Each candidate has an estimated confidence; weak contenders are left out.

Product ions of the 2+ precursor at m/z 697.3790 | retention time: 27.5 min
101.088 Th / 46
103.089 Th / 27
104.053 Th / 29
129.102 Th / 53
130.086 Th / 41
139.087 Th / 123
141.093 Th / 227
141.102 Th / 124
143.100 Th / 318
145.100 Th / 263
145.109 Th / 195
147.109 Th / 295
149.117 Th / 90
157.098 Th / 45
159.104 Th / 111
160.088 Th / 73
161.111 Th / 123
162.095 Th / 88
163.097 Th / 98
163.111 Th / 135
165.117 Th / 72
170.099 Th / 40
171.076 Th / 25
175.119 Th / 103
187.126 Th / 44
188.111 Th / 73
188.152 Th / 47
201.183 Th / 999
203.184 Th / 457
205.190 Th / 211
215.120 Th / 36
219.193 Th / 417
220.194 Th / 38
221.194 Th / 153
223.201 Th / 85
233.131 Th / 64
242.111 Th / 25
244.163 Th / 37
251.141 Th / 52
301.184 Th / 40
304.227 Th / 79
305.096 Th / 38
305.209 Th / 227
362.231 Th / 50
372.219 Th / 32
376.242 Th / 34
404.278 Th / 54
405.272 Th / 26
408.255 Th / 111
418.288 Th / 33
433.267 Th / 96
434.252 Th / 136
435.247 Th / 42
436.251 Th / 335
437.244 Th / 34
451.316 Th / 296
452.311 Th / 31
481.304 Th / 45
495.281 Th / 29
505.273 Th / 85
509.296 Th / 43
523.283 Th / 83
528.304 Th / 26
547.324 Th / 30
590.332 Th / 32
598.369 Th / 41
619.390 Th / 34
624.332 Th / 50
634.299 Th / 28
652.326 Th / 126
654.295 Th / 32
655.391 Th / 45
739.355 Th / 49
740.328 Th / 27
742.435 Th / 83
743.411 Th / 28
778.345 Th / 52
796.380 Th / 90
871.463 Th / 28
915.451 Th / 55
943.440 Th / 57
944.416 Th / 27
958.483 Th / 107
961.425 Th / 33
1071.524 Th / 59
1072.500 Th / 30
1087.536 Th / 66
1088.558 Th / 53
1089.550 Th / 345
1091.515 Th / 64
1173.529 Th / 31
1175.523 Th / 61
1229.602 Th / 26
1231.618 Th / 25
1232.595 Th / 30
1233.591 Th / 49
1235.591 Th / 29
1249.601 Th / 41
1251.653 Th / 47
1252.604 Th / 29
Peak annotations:
M immonium 104.053
intact tag 305.209
a1 408.255
b1 436.251
y1 451.316
b2-H2O 505.273
b2 523.283
a3 624.332
b3 652.326
b4 739.355
y4 742.435
b5 796.380
a6 915.451
b6 943.440
Rank 1: (itraq8)-MSESGFK(itraq8)
ID confidence: 0.80

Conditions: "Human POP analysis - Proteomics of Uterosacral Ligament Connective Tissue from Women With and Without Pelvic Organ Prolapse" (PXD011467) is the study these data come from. Organism of origin: Homo sapiens. Conditions of this sample: material: uterosacral ligament connective tissue. The digest was prepared with trypsin. Note that the instrument was Q Exactive.